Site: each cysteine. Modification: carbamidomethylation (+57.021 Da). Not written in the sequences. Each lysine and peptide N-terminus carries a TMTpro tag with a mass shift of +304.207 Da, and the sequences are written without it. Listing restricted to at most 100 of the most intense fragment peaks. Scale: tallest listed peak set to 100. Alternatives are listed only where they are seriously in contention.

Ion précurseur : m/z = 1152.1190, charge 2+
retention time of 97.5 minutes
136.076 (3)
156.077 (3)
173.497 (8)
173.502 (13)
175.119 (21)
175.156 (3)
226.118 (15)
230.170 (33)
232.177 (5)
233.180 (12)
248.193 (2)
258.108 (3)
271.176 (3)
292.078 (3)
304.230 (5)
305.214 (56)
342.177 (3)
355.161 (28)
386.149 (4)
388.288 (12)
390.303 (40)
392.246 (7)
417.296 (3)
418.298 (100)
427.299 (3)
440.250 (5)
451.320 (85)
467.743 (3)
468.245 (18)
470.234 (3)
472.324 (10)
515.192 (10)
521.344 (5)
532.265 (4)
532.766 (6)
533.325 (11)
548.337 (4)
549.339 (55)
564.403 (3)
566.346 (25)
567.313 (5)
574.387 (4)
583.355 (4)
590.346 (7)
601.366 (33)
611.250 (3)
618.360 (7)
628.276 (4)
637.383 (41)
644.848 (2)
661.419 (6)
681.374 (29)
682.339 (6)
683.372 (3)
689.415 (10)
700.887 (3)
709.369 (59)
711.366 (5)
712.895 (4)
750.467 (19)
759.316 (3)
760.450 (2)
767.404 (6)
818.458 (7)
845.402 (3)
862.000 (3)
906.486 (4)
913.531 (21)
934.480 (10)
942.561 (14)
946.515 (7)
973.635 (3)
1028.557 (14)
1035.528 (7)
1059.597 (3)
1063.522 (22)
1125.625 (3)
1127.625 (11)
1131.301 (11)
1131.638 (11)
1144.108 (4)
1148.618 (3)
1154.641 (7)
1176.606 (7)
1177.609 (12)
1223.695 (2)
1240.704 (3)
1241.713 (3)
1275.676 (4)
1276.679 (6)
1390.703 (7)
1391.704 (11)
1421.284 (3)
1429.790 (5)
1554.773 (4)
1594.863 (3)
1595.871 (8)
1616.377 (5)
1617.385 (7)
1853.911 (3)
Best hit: LMCPQEIVDYIADK
ID confidence: 99%
Theoretical neutral mass: 2302.2198 Da | Mass error: +1.6 ppm | Backbone bonds with an ion: 12 of 13 | Source protein: Acyl carrier protein (Ndufab1, A6I8V9) | Position in protein: 138-151 | Species: Rattus norvegicus
What each peak is:
136.076,imm(Y)
226.118,internal PQ
258.108,internal QE
292.078,internal MC
305.214,tag ion
355.161,internal PQE
386.149,internal CPQ
390.303,a1
418.298,b1
451.320,y1
468.245,internal PQEI
515.192,internal CPQE
521.344,a2
548.337,y2-H2O
549.339,b2
566.346,y2
567.313,internal PQEIV
637.383,y3
681.374,a3
682.339,internal PQEIVD
709.369,b3
750.467,y4
906.486,a5
913.531,y5
934.480,b5
1028.557,y6
1035.528,a6
1063.522,b6
1127.625,y7
1148.618,a7
1176.606,b7
1240.704,y8
1241.713,y8+i
1275.676,b8
1390.703,b9
1391.704,b9+i
1594.863,y11

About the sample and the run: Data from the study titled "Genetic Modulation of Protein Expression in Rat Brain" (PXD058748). Sampled organism(s): Rattus norvegicus. Recorded for this sample: material: whole brain. The protein sample was treated with trypsin for digestion. Acquisition: HCD on Orbitrap Fusion.